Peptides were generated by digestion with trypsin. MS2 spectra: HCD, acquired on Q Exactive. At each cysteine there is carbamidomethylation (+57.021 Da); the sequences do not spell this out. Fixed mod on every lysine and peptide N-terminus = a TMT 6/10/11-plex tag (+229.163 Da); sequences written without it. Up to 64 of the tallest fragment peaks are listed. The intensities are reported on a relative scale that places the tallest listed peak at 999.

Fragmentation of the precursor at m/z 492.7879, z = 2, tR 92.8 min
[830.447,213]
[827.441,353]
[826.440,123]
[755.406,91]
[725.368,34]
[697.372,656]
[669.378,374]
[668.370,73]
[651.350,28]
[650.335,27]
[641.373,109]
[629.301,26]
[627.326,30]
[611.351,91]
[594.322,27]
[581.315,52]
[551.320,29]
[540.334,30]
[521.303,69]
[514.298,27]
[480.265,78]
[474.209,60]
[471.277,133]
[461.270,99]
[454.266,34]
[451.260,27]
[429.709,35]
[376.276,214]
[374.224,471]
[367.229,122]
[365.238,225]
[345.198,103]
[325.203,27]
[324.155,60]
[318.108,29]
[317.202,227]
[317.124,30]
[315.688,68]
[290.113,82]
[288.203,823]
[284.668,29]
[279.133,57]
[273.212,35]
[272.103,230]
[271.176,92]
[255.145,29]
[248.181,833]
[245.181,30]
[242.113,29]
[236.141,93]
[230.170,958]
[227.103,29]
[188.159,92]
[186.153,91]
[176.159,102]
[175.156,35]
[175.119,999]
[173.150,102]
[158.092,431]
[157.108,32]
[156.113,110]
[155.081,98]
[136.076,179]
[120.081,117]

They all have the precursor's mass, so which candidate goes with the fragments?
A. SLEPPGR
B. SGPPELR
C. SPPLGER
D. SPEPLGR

The answer is B.

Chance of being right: 95%
Explained peaks: 175.119 y(1)+ | 288.203 y(2)+ | 514.298 y(4)+ | 611.351 y(5)+ | 668.370 y(6)+ | 317.202 b(1)+ | 374.224 b(2)+ | 471.277 b(3)+ | 697.372 b(5)+ | 157.108 y(1)-H2O+ | 158.092 y(1)-NH3+ | 271.176 y(2)-NH3+ | 594.322 y(5)-NH3+ | 651.350 y(6)-NH3+ | 669.378 a(5)+ | 324.155 internal PPE | 230.170 intact tag